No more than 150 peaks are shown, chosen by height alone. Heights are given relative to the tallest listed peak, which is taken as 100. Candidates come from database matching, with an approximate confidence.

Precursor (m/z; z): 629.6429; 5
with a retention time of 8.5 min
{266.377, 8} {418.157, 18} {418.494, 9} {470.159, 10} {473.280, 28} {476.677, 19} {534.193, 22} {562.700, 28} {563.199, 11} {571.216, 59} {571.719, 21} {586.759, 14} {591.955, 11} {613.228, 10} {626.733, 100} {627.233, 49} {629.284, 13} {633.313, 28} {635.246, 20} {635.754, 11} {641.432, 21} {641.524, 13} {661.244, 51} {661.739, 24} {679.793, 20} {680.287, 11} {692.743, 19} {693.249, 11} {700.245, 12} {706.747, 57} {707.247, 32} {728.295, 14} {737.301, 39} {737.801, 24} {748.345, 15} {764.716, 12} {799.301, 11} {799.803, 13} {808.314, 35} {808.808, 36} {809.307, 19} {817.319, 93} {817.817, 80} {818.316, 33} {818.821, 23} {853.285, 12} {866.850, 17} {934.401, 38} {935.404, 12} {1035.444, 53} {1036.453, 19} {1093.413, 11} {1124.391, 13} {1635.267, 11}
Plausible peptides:
1. GC[+57.0215]SGHGHC[+57.0215]VN[+0.9840]GQC[+57.0215]VC[+57.0215]DEGHTGEDC[+57.0215]GQLR: 98%
Elemental formula: C118H182N44O48S5
Calculated monoisotopic mass: 3143.1757 Da
Bond coverage: 15 of 27
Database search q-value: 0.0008
Taxon: Canis lupus
Observed mass: 3143.178 Da
Order not shown by the fragments: G1-C8, E17-G18, G21-E22, G25-R28
Matched peaks: b(12)³⁺ 418.157 | b(12)³⁺ M+1 418.494 | y(4) 473.280 | b(9)²⁺ 476.677 | b(10)²⁺ 534.193 | b(11)²⁺ 562.700 | b(11)²⁺ M+1 563.199 | y(10)²⁺ 586.759 | b(12)²⁺ 626.733 | b(12)²⁺ M+1 627.233 | y(5) 633.313 | y(12)²⁺ 679.793 | b(13)²⁺ 706.747 | b(13)²⁺ M+1 707.247 | y(13)-H2O²⁺ 728.295 | y(13)²⁺ 737.301 | y(13)²⁺ M+1 737.801 | y(6) 748.345 | y(14)-H2O²⁺ 808.314 | y(14)²⁺ 817.319 | y(14)²⁺ M+1 817.817 | y(14)²⁺ M+2 818.316 | y(14)²⁺ M+3 818.821 | b(8) 853.285 | y(15)²⁺ 866.850 | y(8) 934.401 | y(8) M+1 935.404 | y(9) 1035.444 | y(9) M+1 1036.453 | b(11) 1124.391

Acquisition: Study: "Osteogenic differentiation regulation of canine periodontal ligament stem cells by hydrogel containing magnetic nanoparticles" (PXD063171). Sample origin: Canis lupus lupus. Conditions of this sample: material: periodontal ligament stem cells. Digested with trypsin. The instrument in this experiment was Q Exactive.